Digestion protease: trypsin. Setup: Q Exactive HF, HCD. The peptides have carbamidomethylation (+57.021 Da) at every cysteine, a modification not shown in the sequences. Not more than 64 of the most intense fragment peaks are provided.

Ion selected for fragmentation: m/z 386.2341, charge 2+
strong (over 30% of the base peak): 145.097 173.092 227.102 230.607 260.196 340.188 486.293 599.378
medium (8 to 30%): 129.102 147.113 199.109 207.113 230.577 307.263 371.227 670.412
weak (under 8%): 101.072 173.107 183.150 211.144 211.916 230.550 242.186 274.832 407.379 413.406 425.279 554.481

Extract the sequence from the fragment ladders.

For precursor m/z 386.2341 and charge 2+: neutral mass 770.454 Da.

The y ions, taken from the C-terminus, build up from water plus a proton (19.018):
y1 147.113: +128.095 = K
y2 260.196: +113.083 = L/I
y4 486.293: +226.097 = a gap consistent with E + P
y5 599.378: +113.085 = L/I
y6 670.412: +71.034 = A
Step from the final y ion to the whole peptide (MH+): 101.05 = T

These singly charged ions give only part of the sequence: TAL[226.097 Da]LK. Any L could be I.

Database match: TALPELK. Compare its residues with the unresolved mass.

226.097 Da is PE, whose residues add up to 226.095.
Whole peptide: calculated 770.454 Da, measured 770.454.

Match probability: 0.99
Annotation: 147.113 -> y1 | 260.196 -> y2 | 486.293 -> y4 | 599.378 -> y5 | 670.412 -> y6 | 173.092 -> b2 | 129.102 -> y1-H2O | 242.186 -> y2-H2O | 371.227 -> y3-H2O | 145.097 -> a2 | 183.150 -> LP-CO internal | 199.109 -> PE-CO internal | 211.144 -> LP internal | 227.102 -> PE internal | 340.188 -> LPE internal